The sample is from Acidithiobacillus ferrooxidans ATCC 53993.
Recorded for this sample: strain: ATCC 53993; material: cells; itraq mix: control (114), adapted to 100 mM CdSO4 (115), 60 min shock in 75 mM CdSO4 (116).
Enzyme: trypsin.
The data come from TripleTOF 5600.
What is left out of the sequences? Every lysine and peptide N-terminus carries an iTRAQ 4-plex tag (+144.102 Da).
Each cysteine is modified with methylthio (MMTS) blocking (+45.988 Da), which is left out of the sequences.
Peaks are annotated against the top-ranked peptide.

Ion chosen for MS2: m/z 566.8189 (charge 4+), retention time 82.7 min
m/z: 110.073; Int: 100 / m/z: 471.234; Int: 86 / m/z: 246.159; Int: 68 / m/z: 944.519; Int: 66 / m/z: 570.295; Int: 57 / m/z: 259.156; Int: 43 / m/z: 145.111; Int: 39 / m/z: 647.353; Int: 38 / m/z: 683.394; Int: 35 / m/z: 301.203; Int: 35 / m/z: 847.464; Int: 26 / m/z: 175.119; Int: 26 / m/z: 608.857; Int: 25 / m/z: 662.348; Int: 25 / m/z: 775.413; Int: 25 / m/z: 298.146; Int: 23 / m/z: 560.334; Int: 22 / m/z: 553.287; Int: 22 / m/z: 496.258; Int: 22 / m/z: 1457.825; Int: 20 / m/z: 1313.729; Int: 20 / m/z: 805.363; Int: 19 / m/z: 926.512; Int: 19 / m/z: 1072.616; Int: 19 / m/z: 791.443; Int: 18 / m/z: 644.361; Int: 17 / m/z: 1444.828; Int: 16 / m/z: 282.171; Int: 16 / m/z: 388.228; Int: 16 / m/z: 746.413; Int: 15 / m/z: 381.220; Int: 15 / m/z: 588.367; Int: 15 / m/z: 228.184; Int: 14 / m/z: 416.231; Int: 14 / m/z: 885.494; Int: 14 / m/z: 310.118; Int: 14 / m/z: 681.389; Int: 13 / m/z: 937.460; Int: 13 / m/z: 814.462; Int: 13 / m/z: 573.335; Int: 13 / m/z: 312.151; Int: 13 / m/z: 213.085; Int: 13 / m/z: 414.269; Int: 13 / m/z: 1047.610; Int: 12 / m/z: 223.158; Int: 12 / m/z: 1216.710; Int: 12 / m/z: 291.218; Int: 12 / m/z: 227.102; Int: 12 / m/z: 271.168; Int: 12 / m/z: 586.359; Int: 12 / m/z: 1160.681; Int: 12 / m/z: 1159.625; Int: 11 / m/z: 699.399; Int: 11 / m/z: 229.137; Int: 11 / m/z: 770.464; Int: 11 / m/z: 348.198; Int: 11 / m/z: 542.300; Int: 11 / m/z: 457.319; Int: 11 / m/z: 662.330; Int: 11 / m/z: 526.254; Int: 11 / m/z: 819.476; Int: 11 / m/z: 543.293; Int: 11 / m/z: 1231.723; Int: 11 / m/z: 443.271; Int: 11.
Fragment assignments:
immonium H	110.07
intact tag	145.11
y1	175.12
b1	259.16
b3	471.23
y5-H2O	542.30
y5-NH3	543.29
b4	570.30
y10++	608.86
y6	647.35
b5	683.39
y7	746.41
y13++	791.44
y8	847.46
y9-H2O	926.51
y9	944.52
y10	1216.71
y11-H2O	1313.73
y12	1444.83
Plausible peptides: {"NPDVLHLDKPTVSGQSLR": "99%"}
Modifications: only the fixed ones; Calculated mass: 2263.2528 Da; Backbone bonds with an ion: 11 of 17; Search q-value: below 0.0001; Protein's organism: Acidithiobacillus ferrooxidans; Observed mass: 2263.246 Da